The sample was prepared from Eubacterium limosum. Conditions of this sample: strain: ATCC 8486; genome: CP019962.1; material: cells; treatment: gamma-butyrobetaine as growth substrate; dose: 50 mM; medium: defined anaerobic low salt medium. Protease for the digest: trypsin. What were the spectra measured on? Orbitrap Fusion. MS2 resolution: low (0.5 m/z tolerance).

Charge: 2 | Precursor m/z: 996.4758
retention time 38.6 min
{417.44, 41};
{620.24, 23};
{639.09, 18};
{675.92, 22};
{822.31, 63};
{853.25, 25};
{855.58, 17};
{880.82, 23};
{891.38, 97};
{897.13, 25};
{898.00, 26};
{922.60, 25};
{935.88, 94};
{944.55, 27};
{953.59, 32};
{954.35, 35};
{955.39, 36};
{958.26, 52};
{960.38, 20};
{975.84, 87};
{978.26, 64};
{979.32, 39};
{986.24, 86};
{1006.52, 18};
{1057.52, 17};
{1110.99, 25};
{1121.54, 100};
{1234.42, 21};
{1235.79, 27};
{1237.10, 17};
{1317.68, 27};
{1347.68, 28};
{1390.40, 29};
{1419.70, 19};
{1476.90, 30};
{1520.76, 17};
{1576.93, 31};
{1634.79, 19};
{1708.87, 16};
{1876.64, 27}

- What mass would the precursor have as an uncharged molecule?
  1990.937 Da, where the mass equals 2 times (m/z − 1.00728).

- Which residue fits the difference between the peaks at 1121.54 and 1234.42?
  The distance between the peaks is 112.88, which fits the residue mass of leucine or isoleucine (L/I), 113.08.

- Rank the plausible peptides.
  TVAEDEIIDALM(ox)EEIER
P(correct): 0.99

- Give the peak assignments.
  417.44 → y3
822.31 → y6
1006.52 → y8
1057.52 → b10
1121.54 → y9
1234.42 → y10
1317.68 → b12
1347.68 → y11
1476.90 → y12

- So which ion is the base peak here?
  Peak m/z 1121.54 -> y9: the last 9 residues (DALMEEIER), charge 1+.